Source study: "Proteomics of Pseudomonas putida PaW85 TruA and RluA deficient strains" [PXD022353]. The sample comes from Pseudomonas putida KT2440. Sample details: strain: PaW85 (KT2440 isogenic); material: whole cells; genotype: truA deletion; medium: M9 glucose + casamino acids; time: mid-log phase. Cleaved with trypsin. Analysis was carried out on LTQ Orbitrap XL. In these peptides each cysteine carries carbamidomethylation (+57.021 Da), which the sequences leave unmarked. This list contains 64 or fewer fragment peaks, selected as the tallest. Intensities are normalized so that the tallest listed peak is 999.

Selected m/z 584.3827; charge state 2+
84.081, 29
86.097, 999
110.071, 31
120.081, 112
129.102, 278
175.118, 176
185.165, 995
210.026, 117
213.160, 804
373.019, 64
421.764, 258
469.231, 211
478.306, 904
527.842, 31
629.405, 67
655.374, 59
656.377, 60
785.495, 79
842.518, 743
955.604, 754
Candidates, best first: {"LVIGGVNLVKR": "99%"}
Modifications: none; Calculated mass: 1166.7499 Da; Error: +0.8 ppm; Share of listed intensity explained: 86%; Bond coverage: 6 of 10; Species: Pseudomonas putida; Order not shown by the fragments: G5-V6, N7-K10
Peak annotations:
m/z 84.081: Imm-K-NH3
m/z 86.097: Imm-L/I
m/z 175.118: y1
m/z 185.165: a2
m/z 213.160: b2
m/z 421.764: y8++
m/z 478.306: y9++
m/z 527.842: y10++
m/z 629.405: y5
m/z 785.495: y7
m/z 842.518: y8
m/z 955.604: y9